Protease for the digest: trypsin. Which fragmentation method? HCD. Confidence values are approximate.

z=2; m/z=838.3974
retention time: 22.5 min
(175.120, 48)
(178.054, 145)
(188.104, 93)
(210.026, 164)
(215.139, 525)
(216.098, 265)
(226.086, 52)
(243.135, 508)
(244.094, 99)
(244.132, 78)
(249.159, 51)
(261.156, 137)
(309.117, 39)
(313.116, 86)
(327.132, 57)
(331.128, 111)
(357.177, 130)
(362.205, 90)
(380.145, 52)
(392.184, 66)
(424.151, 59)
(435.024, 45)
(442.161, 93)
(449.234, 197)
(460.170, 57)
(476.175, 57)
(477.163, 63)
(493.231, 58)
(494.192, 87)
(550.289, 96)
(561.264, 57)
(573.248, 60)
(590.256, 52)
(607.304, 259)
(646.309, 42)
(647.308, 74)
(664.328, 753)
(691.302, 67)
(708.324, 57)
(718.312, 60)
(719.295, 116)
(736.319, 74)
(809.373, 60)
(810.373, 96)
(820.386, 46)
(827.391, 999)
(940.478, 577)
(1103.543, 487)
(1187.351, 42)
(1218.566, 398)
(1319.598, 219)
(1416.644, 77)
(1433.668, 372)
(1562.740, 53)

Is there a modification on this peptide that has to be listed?
The answer is no.

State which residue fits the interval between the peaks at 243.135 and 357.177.
Between the peaks lies a gap of 114.042, matching asparagine (N), for which the residue mass is 114.043.

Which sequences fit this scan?
IENTDYLYGGTSTNK [very high, 99%]

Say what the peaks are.
827.391,y8
664.328,y7
940.478,y9
215.139,a2
243.135,b2
1103.543,y10
1218.566,y11
1433.668,y13
216.098,NT internal
607.304,y6
1319.598,y12
449.234,y4
261.156,y2
357.177,b3
719.295,b6-NH3
331.128,NTD internal
244.094,EN internal
550.289,y5
810.373,y8-NH3
188.104,NT-CO internal
362.205,y3
494.192,NTDY internal
313.116,NTD-H2O internal
244.132,y2-NH3
1416.644,y13-NH3
736.319,b6
647.308,y7-NH3
392.184,DYL internal
809.373,y8-H2O
573.248,b5
718.312,b6-H2O
493.231,TDYL internal
460.170,ENTD internal
708.324,y13-H2O++
380.145,TDY internal
646.309,y7-H2O

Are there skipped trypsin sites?
None.